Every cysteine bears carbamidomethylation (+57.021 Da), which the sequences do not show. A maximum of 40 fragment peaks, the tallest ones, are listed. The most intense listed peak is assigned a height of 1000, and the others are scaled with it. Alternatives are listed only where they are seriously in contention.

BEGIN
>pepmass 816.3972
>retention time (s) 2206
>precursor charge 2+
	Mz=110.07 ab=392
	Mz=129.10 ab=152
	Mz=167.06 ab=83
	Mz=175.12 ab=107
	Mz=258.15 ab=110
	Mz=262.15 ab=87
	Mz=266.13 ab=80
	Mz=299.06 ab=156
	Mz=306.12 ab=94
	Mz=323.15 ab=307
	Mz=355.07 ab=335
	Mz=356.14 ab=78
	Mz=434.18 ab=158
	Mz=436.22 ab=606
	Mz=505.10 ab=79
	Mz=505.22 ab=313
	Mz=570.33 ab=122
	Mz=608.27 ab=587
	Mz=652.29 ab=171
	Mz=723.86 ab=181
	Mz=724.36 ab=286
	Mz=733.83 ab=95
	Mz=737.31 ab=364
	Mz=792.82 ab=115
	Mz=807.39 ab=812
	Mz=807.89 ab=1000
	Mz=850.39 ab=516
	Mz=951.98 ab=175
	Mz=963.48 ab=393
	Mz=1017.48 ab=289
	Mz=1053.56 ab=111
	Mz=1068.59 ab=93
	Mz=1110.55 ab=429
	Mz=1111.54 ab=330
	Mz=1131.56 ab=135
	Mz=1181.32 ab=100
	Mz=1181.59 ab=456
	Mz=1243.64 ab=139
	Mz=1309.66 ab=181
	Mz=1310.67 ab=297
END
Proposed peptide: QGHQAFLLEGDSSSR [99%]
Chemical formula: C68H106N22O25
Calculated mass: 1630.7699 Da
Precursor error: +6.1 ppm
Backbone bonds with an ion: 11 of 14
From protein: von Willebrand factor A domain-containing protein 5A (VWA5A, O00534)
Location: 93-107
Protein's organism: Homo sapiens
Order not shown by the fragments: Q1-G2, G10-D11
Peak assignments: 175.12: y1, 262.15: y2, 436.22: y4, 608.27: y6, 737.31: y7, 850.39: y8, 963.48: y9, 1110.55: y10, 1181.59: y11, 1309.66: y12, 723.86: y13^2+, 323.15: b3, 306.12: b3-17, 434.18: b4-17, 505.22: b5-17, 652.29: b6-17, 807.39: p-18^2+, 807.89: p-17^2+, 266.13: internal-HQ, 110.07: imm H, 724.36: y13^2+ iso1

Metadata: The sample was taken from Homo sapiens. Ions fragmented via HCD.